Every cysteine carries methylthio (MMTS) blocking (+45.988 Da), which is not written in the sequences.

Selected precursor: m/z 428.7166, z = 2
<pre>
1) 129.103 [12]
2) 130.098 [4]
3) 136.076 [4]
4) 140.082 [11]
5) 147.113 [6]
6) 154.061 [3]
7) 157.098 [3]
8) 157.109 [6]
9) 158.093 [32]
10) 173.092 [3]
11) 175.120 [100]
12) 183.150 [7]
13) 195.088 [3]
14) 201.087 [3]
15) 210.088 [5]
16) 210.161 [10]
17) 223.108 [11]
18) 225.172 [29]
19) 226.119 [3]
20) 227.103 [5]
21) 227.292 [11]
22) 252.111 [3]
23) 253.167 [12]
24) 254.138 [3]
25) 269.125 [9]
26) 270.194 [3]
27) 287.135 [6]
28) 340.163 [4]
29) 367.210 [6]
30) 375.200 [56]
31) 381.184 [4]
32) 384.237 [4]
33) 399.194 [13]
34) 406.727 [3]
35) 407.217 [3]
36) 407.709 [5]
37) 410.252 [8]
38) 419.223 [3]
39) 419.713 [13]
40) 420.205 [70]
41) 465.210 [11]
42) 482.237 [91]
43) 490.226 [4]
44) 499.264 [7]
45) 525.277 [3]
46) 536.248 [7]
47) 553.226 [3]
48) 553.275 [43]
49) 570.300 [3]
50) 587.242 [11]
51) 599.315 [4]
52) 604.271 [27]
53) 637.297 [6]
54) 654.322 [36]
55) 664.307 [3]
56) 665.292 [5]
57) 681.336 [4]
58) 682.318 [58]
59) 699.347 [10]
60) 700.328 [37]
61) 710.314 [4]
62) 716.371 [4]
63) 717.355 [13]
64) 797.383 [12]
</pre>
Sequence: RLN(-nh3)DAER, probability 40% / another sequence or form, probability 60%
Observed mass: 855.419 Da
Annotated peaks: {"y1": 175.120, "b4": 482.237, "p-NH3++": 420.205, "b6": 682.318, "y3": 375.200, "b5": 553.275, "y6": 700.328, "a6": 654.322, "y1-NH3": 158.093, "p-H2O++": 419.713, "b2-NH3": 253.167, "b4-NH3": 465.210, "y5": 587.242, "b5-NH3": 536.248, "y1-H2O": 157.109, "b3": 367.210, "y2-NH3": 287.135, "b6-NH3": 665.292, "y4": 490.226, "a5": 525.277, "int. AE": 201.087, "b2": 270.194, "int. AE-CO": 173.092, "b6-H2O": 664.307}

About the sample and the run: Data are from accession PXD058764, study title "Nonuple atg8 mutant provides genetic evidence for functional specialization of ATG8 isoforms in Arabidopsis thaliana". organism=Arabidopsis thaliana. Sample conditions: strain: Col-0; material: seedlings, 7-day-old; extract: streptavidin pull-down of biotinylated proteins, on-bead trypsin digest. Digestion was done with trypsin. The measurements used Orbitrap Exploris 480 as the mass spectrometer and HCD for fragmentation.